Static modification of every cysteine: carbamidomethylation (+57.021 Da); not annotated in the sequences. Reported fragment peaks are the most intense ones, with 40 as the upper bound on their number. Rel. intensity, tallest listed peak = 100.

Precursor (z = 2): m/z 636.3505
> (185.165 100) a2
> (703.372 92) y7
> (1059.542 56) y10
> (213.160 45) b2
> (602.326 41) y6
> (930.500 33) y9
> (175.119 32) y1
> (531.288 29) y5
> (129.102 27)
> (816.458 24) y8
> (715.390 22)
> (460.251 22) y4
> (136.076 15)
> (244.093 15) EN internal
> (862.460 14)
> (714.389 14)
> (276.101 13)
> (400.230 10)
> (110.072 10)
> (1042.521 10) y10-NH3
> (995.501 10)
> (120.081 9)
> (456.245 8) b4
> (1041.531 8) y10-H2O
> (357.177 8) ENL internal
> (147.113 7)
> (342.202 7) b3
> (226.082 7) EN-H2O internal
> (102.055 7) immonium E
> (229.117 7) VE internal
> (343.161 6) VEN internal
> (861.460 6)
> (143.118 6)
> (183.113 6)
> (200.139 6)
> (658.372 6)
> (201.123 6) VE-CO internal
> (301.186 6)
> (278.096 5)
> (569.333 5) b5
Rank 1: LVENLTAAGVER (prob. 0.99)
Precursor error: -1.3 ppm
Matched intensity: 75%
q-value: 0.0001

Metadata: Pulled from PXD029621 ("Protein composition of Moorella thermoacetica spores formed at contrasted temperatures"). Organism(s): Moorella thermoacetica ATCC 39073. Spores lysed by bead beating, proteins given a short SDS-PAGE migration and in-gel trypsin digestion; nanoLC C18 75-min gradient on a Q Exactive Plus, data-dependent HCD, label-free spectral counting. Sample conditions: strain: ATCC 39073; material: spores; treatment: sporulation at 55 °C; medium: meat liver agar; extract: total spore protein extract. Protease used: trypsin. Fragmentation by HCD; spectra measured on Exactive Plus.